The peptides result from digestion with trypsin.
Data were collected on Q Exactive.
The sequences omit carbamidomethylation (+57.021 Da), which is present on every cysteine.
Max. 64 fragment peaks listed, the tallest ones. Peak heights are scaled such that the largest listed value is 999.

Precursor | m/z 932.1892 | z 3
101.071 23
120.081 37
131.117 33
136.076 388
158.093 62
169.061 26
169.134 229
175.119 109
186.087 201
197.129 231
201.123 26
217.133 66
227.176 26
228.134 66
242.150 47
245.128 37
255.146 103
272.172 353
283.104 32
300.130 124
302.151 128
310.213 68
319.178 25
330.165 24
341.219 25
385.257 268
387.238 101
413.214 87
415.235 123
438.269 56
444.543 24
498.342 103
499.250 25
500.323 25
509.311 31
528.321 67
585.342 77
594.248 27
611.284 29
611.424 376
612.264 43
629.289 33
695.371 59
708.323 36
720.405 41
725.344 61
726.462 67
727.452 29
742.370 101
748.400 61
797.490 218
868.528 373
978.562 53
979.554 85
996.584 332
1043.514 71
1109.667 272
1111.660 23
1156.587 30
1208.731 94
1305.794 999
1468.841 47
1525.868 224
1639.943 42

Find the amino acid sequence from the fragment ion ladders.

The 3+ precursor ion, m/z 932.1892, has neutral mass 2793.546 Da.

Stepping through the y ions from the C-terminus, beginning from water plus a proton (19.018):
y1 175.119: +156.101 = R
y2 272.172: +97.053 = P
y3 385.257: +113.085 = L/I
y4 498.342: +113.085 = L/I
y5 611.424: +113.082 = L/I
y6 726.462: +115.038 = D
y7 797.490: +71.028 = A
y8 868.528: +71.038 = A
y9 996.584: +128.056 = Q
y10 1109.667: +113.083 = L/I
y11 1208.731: +99.064 = V
y12 1305.794: +97.063 = P
y13 1468.841: +163.047 = Y
y14 1525.868: +57.027 = G
What is left from the last y ion to MH+: 1268.69 = an open gap

b ions, from the N-terminus, starting at a proton (1.007):
b2 186.087: +185.080 = maybe A + N, or G + Q; order not shown
b3 300.130: +114.043 = N
b4 413.214: +113.084 = L/I
b6 629.289: +216.075 = maybe D + T, or E + S; order not shown
b7 742.370: +113.081 = L/I
b? 1043.514: +301.144 = an open gap
b? 1156.587: +113.073 = L/I

Across the two ladders, b 1156.587 to the complement of y 1525.868: 113.11 = L/I

Combined: [185.080]NL[216.075]L[301.144]LLGYPVLQAADLLLPR. These steps give only the mass of each gap. I and L are not distinguished.

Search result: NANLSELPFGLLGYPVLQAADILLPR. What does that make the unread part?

Gap 185.080 -> NA (185.080)
Gap 216.075 -> SE (216.075)
Gap 301.144 -> PFG (301.143)
Calculated mass 2793.543 Da; observed 2793.546 Da.

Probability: 99%
Identified fragments: immonium Q at 101.071 | immonium F at 120.081 | immonium Y at 136.076 | a2 at 158.093 | b2-NH3 at 169.061 | int PV-CO at 169.134 | y1 at 175.119 | b2 at 186.087 | int PV at 197.129 | int LS at 201.123 | int PF-CO at 217.133 | int LL at 227.176 | int NL at 228.134 | int LQ at 242.150 | int PF at 245.128 | y2-NH3 at 255.146 | y2 at 272.172 | b3-NH3 at 283.104 | b3 at 300.130 | int PFG at 302.151 | int PVL at 310.213 | int LSE at 330.165 | int VLQ at 341.219 | y3 at 385.257 | b4 at 413.214 | int LPFG at 415.235 | int PVLQ at 438.269 | y4 at 498.342 | int PVLQA at 509.311 | int PFGLL at 528.321 | int PFGLLG at 585.342 | b6-H2O at 611.284 | y5 at 611.424 | b6-NH3 at 612.264 | b6 at 629.289 | b7-NH3 at 725.344 | y6 at 726.462 | b7 at 742.370 | y7 at 797.490 | y8 at 868.528 | y18++ at 978.562 | y9-NH3 at 979.554 | y9 at 996.584 | b10 at 1043.514 | y10 at 1109.667 | b11 at 1156.587 | y11 at 1208.731 | y12 at 1305.794 | y13 at 1468.841 | y14 at 1525.868